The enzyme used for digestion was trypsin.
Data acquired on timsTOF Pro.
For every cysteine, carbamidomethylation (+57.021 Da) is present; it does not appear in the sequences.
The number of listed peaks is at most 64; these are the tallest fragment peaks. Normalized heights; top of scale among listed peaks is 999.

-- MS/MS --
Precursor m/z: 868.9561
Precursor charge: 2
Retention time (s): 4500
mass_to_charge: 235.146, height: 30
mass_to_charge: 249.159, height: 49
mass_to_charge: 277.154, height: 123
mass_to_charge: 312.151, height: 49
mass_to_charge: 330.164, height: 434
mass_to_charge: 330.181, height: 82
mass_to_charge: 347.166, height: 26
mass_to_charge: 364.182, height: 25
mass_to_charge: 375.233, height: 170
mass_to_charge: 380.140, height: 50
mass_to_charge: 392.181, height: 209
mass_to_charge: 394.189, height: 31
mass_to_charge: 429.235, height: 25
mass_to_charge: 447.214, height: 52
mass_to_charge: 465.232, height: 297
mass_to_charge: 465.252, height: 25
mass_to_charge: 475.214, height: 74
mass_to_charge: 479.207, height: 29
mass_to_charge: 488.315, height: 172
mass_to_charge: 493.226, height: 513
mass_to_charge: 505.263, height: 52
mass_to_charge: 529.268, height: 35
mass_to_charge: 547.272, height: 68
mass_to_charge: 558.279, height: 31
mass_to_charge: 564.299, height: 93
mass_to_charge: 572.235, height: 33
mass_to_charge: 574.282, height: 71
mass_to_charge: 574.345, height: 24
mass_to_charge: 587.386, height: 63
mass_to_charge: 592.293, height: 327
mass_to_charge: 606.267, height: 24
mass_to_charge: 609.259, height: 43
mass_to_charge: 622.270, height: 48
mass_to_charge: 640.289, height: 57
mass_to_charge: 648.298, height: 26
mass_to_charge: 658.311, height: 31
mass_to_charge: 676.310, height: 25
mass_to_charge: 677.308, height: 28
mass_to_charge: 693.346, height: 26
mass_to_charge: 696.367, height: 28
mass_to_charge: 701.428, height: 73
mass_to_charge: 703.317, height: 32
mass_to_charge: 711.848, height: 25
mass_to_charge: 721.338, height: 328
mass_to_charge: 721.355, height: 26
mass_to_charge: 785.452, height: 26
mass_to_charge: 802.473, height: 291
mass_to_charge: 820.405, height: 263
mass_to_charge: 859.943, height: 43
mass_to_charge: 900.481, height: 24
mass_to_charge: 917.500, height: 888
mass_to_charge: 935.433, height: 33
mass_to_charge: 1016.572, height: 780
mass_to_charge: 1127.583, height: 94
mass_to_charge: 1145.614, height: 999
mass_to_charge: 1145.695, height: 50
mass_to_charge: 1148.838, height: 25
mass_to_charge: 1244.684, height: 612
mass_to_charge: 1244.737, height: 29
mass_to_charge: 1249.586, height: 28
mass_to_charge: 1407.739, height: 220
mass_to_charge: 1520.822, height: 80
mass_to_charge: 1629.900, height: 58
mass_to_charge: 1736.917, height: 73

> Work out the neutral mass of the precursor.
Evaluating 2 × (m/z − 1.00728) gives 1735.898 Da.

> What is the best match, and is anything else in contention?
TDLYVEVDTNVITVR (confident)

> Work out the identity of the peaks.
249.159: internal LY-CO; 277.154: internal LY; 312.151: b3-H2O; 330.164: b3; 375.233: y3; 392.181: internal DLY; 465.232: a4; 475.214: b4-H2O; 488.315: y4; 493.226: b4; 505.263: internal LYVE; 564.299: y10-H2O++; 574.282: b5-H2O; 587.386: y5; 592.293: b5; 693.346: a6; 701.428: y6; 703.317: b6-H2O; 721.338: b6; 785.452: y7-NH3; 802.473: y7; 820.405: b7; 859.943: precursor-H2O++; 900.481: y8-NH3; 917.500: y8; 935.433: b8; 1016.572: y9; 1145.614: y10; 1244.684: y11; 1249.586: b11; 1407.739: y12; 1520.822: y13

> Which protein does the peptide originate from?
Inter-alpha-trypsin inhibitor heavy chain H3-like (LOC116041553, A0A8C9ZUM7, Sander lucioperca), residues 746 to 760; number of other genes with the same peptide: 1.

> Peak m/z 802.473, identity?
It is y7 at m/z 802.473: the last 7 residues (TNVITVR), charge 1+.

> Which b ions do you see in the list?
b3, b4, b5, b6, b7, b8 and b11.